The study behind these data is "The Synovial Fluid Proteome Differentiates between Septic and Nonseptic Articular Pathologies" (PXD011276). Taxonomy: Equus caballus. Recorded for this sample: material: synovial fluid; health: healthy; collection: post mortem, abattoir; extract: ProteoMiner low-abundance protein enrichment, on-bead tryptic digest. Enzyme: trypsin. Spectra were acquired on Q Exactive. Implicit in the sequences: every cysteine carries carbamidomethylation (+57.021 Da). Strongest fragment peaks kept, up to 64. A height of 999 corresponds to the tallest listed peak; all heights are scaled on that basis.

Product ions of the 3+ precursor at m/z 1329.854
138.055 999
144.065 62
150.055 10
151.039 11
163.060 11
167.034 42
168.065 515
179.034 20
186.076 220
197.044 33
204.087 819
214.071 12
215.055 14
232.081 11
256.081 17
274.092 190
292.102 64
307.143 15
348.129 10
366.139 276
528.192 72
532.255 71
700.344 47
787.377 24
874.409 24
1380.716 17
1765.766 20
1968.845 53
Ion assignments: 307.143 is y2; 532.255 is y4; 700.344 is y6; 787.377 is y7; 874.409 is y8; 138.055 is oxonium HexNAc fragment; 144.065 is oxonium HexNAc fragment; 168.065 is oxonium HexNAc-2H2O; 186.076 is oxonium HexNAc-H2O; 204.087 is oxonium HexNAc; 274.092 is oxonium NeuAc-H2O; 292.102 is oxonium NeuAc; 366.139 is oxonium HexHexNAc; 528.192 is oxonium Hex2HexNAc; 1765.766 is Y0; 1968.845 is Y1
First choice: LSCNSSGWSSPAPQCK, glycosylated (about 2222 Da of glycan, composition uncertain) (prob. 0.90)